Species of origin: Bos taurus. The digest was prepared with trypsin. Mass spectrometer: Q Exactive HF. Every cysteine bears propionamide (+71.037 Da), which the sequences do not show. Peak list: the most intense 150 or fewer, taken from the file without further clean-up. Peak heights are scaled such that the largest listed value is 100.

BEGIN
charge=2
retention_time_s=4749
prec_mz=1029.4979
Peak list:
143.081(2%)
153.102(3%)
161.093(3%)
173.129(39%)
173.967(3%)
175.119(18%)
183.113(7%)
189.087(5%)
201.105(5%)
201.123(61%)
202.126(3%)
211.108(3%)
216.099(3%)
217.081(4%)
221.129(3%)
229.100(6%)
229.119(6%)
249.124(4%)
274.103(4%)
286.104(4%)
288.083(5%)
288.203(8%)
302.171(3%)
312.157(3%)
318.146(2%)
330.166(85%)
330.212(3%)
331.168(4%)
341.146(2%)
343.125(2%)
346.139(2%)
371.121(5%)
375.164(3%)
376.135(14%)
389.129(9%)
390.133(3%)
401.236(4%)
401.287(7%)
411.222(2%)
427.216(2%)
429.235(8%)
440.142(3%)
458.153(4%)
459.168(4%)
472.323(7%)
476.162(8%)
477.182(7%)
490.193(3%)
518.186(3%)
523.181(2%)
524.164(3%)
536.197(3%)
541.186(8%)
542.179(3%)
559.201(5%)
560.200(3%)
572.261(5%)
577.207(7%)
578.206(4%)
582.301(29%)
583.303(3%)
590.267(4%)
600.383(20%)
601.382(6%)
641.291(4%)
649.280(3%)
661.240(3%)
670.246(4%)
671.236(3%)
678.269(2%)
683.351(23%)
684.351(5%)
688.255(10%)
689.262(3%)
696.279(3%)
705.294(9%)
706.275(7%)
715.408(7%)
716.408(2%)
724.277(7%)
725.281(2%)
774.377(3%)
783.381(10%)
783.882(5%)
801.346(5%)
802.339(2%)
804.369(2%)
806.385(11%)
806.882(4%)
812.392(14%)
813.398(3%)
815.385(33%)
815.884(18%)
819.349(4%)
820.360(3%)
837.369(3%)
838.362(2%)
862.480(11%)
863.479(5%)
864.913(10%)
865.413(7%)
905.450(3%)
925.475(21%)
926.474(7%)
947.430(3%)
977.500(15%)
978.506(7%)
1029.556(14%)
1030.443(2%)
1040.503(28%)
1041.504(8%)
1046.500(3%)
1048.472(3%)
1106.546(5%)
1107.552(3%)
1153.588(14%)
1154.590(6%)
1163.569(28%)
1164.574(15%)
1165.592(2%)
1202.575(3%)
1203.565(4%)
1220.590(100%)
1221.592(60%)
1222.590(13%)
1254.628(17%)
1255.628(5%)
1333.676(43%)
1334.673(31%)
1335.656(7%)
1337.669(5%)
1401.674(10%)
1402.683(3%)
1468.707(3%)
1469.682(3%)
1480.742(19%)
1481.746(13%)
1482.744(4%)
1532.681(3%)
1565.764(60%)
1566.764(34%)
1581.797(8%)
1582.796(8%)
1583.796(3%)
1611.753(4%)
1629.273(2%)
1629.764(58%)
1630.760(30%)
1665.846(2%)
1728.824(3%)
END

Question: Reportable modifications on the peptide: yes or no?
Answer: Yes. To report: oxidation on M7.

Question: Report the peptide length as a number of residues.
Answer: The peptide has 17 residues.

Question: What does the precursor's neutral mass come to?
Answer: Subtract 1.00728 from the m/z and multiply the result by 2: 2056.981 Da.

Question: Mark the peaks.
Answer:
y1+	175.119
y4+	582.301
y5+	683.351
y6+	812.392
y7+	925.475
y8+	1040.503
y9+	1153.588
y10+	1254.628
y11+	1401.674
y13+	1629.764
y13++	815.385
y14+	1728.824
y14++	864.913
b2+	201.123
b3+	330.166
b4+	429.235
b7+	804.369
y11-CH4SO+	1337.669
y12-CH4SO+	1468.707
y13-CH4SO+	1565.764
y13-H2O+	1611.753
y13-CH4SO++	783.381
y13-H2O++	806.385
b2-H2O+	183.113
b3-H2O+	312.157
b4-H2O+	411.222
a2+	173.129
a3+	302.171
a4+	401.236
int(PM-CO)	201.105
int(VE-H2O)	211.108
int(PM)	229.100
int(VE)	229.119
int(PMM(+15.99))	376.135
int(PMM(+15.99)T)	477.182
int(PMM(+15.99)TL)	590.267
int(PMM(+15.99)TLD)	705.294
b2+ iso1	202.126
b3+ iso1	331.168
y4+ iso1	583.303
y5+ iso1	684.351
y13-CH4SO++ iso1	783.882
y13-H2O++ iso1	806.882
y6+ iso1	813.398
y13++ iso1	815.884
y14++ iso1	865.413
y7+ iso1	926.474
y8+ iso1	1041.504
y9+ iso1	1154.590
y10+ iso1	1255.628
y11+ iso1	1402.683
y13-CH4SO+ iso1	1566.764
y13+ iso1	1630.760

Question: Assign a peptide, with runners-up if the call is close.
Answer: {"TVEVPMM(+15.99)TLDLETPYFR": "98%"}

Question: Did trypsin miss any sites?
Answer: None were missed.

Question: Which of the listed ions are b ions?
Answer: b2, b3, b4 and b7.

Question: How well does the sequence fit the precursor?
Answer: Calculation gives m/z 1029.4998, hence an error of -1.8 ppm.